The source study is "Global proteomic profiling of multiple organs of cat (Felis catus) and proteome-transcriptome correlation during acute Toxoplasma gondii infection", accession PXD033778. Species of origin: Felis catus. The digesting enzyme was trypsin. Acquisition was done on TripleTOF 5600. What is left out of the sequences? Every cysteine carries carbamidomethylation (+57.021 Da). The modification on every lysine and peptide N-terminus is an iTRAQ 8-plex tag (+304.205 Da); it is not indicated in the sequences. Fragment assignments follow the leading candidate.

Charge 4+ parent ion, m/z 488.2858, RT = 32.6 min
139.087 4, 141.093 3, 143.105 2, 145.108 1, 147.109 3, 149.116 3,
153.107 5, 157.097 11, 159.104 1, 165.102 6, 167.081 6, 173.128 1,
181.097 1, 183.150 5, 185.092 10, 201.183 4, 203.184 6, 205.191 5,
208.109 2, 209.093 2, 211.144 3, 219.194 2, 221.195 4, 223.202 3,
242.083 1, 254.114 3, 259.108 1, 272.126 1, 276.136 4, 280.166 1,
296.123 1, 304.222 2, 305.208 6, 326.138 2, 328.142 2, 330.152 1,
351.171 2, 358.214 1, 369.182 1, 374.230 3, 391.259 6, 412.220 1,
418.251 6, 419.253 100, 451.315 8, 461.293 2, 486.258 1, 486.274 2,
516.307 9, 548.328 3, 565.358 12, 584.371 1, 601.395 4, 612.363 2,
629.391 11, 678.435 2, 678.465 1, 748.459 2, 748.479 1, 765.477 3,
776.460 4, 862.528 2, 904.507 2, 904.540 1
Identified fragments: 451.315 y1+, 565.358 y2+, 678.435 y3+, 765.477 y4+, 862.528 y5+, 419.253 b1+, 516.307 b2+, 629.391 b3+, 776.460 b4+, 904.507 b5+, 548.328 y2-NH3+, 374.230 y4-H2O++, 612.363 b3-NH3+, 391.259 a1+, 601.395 a3+, 748.459 a4+, 157.097 internal PS-CO, 167.081 internal PS-H2O, 183.150 internal PL-CO, 185.092 internal PS, 211.144 internal PL, 276.136 internal FQ, 358.214 internal PLF, 412.220 internal PSLN
Sequence: NPLFQPSPSLNK - almost certain
Modifications: only the fixed ones; Molecular formula: C75[13C]14H144N22[15N]2O24; Calculated mass: 1949.1196 Da; Mass error: -2.8 ppm; Intensity explained: 68%; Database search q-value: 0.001; Precursor neutral mass: 1949.114 Da